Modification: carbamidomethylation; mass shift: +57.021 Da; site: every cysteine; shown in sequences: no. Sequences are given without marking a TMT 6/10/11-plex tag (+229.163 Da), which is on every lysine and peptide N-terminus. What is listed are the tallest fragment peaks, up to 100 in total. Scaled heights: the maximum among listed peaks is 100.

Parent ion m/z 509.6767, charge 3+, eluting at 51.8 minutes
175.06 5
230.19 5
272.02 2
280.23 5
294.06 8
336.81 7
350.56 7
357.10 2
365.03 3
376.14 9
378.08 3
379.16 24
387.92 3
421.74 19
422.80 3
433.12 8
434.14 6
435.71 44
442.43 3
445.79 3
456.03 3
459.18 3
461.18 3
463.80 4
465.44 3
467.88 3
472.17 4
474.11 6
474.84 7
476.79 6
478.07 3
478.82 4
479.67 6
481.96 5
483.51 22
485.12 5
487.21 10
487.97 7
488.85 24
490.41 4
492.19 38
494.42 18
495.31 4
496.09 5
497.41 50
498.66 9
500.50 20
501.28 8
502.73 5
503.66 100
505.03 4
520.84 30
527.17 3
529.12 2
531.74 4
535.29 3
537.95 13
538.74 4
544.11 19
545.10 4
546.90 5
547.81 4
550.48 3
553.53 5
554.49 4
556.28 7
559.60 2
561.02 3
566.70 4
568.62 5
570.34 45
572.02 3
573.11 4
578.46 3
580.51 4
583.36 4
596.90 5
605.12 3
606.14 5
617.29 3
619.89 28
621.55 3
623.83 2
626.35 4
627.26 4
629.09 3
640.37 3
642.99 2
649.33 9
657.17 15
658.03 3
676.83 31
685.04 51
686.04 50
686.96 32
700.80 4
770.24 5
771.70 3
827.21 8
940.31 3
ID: KLGIIGVVNR
Probability: 0.99
PTMs: only the fixed ones; Formula: C64[13C]8H129N17[15N]2O16; Matched intensity: 40%; Bonds covered: 8 of 9; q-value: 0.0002; Protein: Dynamin-1-like protein (Dnm1l, Q8K1M6); Location: 238-247; Organism: Mus musculus
Assignments: y1 (175.06) | y4 (487.21) | y5 (544.11) | y6 (657.17) | y7 (770.24) | b1^2+ (294.06) | b3^2+ (379.16) | b4^2+ (435.71) | b5^2+ (492.19) | b6^2+ (520.84) | b7^2+ (570.34) | b8^2+ (619.89) | b9^2+ (676.83) | precursor-H2O^3+ (503.66) | y5 isotope (545.10) | y6 isotope (658.03)

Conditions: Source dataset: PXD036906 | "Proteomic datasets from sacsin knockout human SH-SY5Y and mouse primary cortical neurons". The sample originates from Mus musculus. Proteolysis: trypsin. Acquired with CID fragmentation. Fragment masses are of low resolution, good to about 0.5 m/z.